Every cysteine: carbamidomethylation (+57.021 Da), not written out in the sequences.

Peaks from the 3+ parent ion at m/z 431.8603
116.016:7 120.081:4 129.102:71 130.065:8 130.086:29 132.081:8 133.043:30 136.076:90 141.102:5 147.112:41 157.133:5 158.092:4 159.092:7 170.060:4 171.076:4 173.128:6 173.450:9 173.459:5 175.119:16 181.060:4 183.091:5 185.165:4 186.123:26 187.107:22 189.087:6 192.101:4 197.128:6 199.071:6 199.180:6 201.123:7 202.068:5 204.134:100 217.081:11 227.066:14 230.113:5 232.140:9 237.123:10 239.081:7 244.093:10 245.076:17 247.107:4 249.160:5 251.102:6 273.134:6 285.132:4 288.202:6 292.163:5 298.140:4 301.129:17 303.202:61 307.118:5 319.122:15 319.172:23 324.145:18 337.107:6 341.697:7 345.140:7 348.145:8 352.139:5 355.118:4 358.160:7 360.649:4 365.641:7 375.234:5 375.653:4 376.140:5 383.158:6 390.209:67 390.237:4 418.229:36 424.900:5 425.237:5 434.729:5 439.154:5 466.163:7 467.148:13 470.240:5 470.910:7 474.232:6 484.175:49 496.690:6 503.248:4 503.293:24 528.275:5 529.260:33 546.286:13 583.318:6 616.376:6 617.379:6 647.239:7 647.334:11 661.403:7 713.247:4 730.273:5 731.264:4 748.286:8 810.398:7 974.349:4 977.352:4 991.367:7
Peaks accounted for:
- 147.11: y1
- 204.13: y2
- 303.20: y3
- 418.23: y4
- 546.29: y5
- 647.33: y6
- 810.40: y7
- 474.23: y8^2
- 484.18: b3
- 647.24: b4
- 748.29: b5
- 991.37: b7
- 129.10: y1-18
- 130.09: y1-17
- 186.12: y2-18
- 187.11: y2-17
- 528.28: y5-18
- 529.26: y5-17
- 466.16: b3-18
- 730.27: b5-18
- 365.64: b5-18^2
- 974.35: b7-17
- 133.04: a1
- 319.12: a2
- 230.11: TQ internal
- 244.09: QD internal
- 273.13: HY-28 internal
- 301.13: HY internal
- 324.15: WH internal
- 345.14: TQD internal
- 136.08: imm(Y)
- 159.09: imm(W)
Ranked matches: {"CWHYTQDVGK": "near certain, 99%"}
Chemical formula: C57H80N16O17S; Calculated mass: 1292.5608 Da; Precursor error: -1.3 ppm; Explained intensity: 60%; Backbone bonds with an ion: 8 of 9; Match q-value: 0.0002; Observed mass: 1292.559 Da; Stretches of unproven order: C1-W2

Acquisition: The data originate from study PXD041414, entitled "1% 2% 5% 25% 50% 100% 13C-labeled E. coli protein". organism=Escherichia coli. The sample: material: cells; medium: M9 minimal medium with glucose; extract: TCA-acetone protein extract, FASP tryptic digest; treatment: 13C-glucose labelling; dose: 5% 13C atom abundance. The protein sample was treated with trypsin for digestion. How were the spectra acquired? On Orbitrap Fusion, using HCD.